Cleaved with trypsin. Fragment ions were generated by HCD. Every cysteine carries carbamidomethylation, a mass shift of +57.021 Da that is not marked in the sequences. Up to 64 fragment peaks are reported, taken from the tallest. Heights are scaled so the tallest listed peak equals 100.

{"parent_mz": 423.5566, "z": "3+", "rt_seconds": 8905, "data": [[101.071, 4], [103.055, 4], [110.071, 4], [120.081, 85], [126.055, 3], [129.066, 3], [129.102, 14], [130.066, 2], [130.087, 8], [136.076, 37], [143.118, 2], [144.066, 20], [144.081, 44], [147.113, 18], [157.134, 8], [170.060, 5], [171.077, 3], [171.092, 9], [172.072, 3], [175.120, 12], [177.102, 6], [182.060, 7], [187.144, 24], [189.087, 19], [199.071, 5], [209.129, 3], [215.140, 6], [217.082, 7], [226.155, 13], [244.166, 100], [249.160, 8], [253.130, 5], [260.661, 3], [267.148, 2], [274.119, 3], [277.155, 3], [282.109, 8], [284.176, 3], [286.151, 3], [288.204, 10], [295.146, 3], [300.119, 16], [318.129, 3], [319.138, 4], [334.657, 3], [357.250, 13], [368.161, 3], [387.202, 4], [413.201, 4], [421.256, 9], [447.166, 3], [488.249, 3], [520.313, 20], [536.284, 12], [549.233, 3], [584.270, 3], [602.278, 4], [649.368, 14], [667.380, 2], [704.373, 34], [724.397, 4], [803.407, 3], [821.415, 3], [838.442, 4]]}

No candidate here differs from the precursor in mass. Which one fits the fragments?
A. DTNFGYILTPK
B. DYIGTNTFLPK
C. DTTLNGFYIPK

Choice C, DTTLNGFYIPK.

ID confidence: 99%
Matched peaks:
m/z 147.113: y1
m/z 244.166: y2
m/z 357.250: y3
m/z 520.313: y4
m/z 260.661: y4++
m/z 667.380: y5
m/z 724.397: y6
m/z 838.442: y7
m/z 217.082: b2
m/z 318.129: b3
m/z 602.278: b6
m/z 129.102: y1-H2O
m/z 130.087: y1-NH3
m/z 226.155: y2-H2O
m/z 821.415: y7-NH3
m/z 199.071: b2-H2O
m/z 300.119: b3-H2O
m/z 413.201: b4-H2O
m/z 584.270: b6-H2O
m/z 189.087: a2
m/z 172.072: internal NG
m/z 187.144: internal TL-CO
m/z 215.140: internal TL
m/z 249.160: internal YI-CO
m/z 277.155: internal YI
m/z 319.138: internal NGF
m/z 368.161: internal GFY
m/z 120.081: immonium F
m/z 136.076: immonium Y